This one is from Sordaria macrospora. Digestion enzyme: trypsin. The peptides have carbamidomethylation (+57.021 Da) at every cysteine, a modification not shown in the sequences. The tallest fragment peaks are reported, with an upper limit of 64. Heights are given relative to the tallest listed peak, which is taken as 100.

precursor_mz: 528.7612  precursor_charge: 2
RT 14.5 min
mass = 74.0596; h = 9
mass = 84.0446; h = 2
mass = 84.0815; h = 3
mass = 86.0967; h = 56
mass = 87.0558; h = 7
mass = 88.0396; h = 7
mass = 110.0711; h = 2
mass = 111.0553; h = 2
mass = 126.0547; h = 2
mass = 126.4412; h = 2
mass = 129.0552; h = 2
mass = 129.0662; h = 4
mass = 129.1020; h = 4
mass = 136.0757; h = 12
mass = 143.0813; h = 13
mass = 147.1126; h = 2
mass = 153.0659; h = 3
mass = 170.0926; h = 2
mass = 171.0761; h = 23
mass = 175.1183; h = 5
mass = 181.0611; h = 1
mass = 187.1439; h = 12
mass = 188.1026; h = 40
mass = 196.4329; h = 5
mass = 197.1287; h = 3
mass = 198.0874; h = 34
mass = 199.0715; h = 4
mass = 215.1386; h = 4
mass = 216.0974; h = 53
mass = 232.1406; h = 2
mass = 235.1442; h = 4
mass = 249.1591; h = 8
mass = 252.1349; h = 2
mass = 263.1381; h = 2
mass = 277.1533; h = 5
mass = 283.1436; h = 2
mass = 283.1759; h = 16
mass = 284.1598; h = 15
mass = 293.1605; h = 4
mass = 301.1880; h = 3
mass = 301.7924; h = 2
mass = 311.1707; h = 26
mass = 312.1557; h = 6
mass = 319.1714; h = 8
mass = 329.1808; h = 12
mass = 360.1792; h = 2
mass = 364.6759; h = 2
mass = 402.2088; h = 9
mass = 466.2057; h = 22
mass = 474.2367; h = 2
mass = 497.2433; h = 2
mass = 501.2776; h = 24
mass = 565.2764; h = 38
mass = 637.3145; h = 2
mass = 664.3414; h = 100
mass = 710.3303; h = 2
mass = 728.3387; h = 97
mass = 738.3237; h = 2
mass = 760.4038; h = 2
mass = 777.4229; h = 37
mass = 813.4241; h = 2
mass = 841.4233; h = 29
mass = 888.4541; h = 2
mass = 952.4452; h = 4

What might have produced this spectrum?
  NTIYVM(+15.99)SGR | near certain

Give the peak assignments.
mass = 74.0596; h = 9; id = imm T
mass = 84.0446; h = 2; id = ?
mass = 84.0815; h = 3; id = ?
mass = 86.0967; h = 56; id = imm L/I
mass = 87.0558; h = 7; id = a1
mass = 88.0396; h = 7; id = ?
mass = 110.0711; h = 2; id = ?
mass = 111.0553; h = 2; id = ?
mass = 126.0547; h = 2; id = ?
mass = 126.4412; h = 2; id = ?
mass = 129.0552; h = 2; id = ?
mass = 129.0662; h = 4; id = ?
mass = 129.1020; h = 4; id = ?
mass = 136.0757; h = 12; id = imm Y
mass = 143.0813; h = 13; id = ?
mass = 147.1126; h = 2; id = ?
mass = 153.0659; h = 3; id = ?
mass = 170.0926; h = 2; id = ?
mass = 171.0761; h = 23; id = ?
mass = 175.1183; h = 5; id = y1
mass = 181.0611; h = 1; id = ?
mass = 187.1439; h = 12; id = int TI-CO
mass = 188.1026; h = 40; id = a2
mass = 196.4329; h = 5; id = ?
mass = 197.1287; h = 3; id = int TI-H2O
mass = 198.0874; h = 34; id = b2-H2O
mass = 199.0715; h = 4; id = b2-NH3
mass = 215.1386; h = 4; id = int TI
mass = 216.0974; h = 53; id = b2
mass = 232.1406; h = 2; id = y2
mass = 235.1442; h = 4; id = int YV-CO
mass = 249.1591; h = 8; id = int IY-CO
mass = 252.1349; h = 2; id = ?
mass = 263.1381; h = 2; id = int YV
mass = 277.1533; h = 5; id = int IY
mass = 283.1436; h = 2; id = y5++
mass = 283.1759; h = 16; id = ?
mass = 284.1598; h = 15; id = ?
mass = 293.1605; h = 4; id = ?
mass = 301.1880; h = 3; id = a3
mass = 301.7924; h = 2; id = ?
mass = 311.1707; h = 26; id = b3-H2O
mass = 312.1557; h = 6; id = b3-NH3
mass = 319.1714; h = 8; id = y3
mass = 329.1808; h = 12; id = b3
mass = 360.1792; h = 2; id = ?
mass = 364.6759; h = 2; id = y6++
mass = 402.2088; h = 9; id = y4-CH4SO
mass = 466.2057; h = 22; id = y4
mass = 474.2367; h = 2; id = b4-H2O
mass = 497.2433; h = 2; id = ?
mass = 501.2776; h = 24; id = y5-CH4SO
mass = 565.2764; h = 38; id = y5
mass = 637.3145; h = 2; id = ?
mass = 664.3414; h = 100; id = y6-CH4SO
mass = 710.3303; h = 2; id = y6-H2O
mass = 728.3387; h = 97; id = y6
mass = 738.3237; h = 2; id = ?
mass = 760.4038; h = 2; id = ?
mass = 777.4229; h = 37; id = y7-CH4SO
mass = 813.4241; h = 2; id = ?
mass = 841.4233; h = 29; id = y7
mass = 888.4541; h = 2; id = ?
mass = 952.4452; h = 4; id = ?

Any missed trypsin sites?
There are none.

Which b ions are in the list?
b2 and b3.

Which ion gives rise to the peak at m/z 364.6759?
Ion y6++ is the peak at m/z 364.6759: the last 6 residues (YVMSGR), charge 2+.